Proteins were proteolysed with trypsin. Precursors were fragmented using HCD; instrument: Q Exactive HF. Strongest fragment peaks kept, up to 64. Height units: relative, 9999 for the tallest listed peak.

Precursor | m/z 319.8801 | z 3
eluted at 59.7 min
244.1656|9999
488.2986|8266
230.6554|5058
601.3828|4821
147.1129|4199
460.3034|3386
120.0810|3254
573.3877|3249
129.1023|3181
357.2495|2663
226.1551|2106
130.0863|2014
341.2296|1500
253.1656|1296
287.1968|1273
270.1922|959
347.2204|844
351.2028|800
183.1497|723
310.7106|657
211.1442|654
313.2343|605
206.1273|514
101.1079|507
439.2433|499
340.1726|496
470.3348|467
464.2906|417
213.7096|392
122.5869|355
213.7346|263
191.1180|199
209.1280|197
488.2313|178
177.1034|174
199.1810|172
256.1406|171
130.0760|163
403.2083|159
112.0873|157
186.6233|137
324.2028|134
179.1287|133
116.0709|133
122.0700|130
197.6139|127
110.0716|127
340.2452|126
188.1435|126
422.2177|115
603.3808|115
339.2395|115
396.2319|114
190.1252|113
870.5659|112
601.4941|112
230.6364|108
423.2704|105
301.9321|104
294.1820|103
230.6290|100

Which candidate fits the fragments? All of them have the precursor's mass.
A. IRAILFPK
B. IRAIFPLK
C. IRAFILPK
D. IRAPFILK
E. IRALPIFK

Best fit: C
How many b and y ions match? 5 for A, 6 for B, 10 for C, 3 for D and 4 for E.

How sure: confident
Peak assignments: K immonium = 101.1079, R-NH3 immonium = 112.0873, F immonium = 120.0810, y2 2+ = 122.5869, y1-H2O = 129.1023, y1-NH3 = 130.0863, y1 = 147.1129, y3 2+ = 179.1287, int LP-CO = 183.1497, int LP = 211.1442, y2-H2O = 226.1551, y2 = 244.1656, b2-NH3 = 253.1656, b2 = 270.1922, a3 = 313.2343, b3-NH3 = 324.2028, y3-H2O = 339.2395, b3 = 341.2296, y3 = 357.2495, a4 = 460.3034, y4 = 470.3348, b4 = 488.2986, a5 = 573.3877, b5 = 601.3828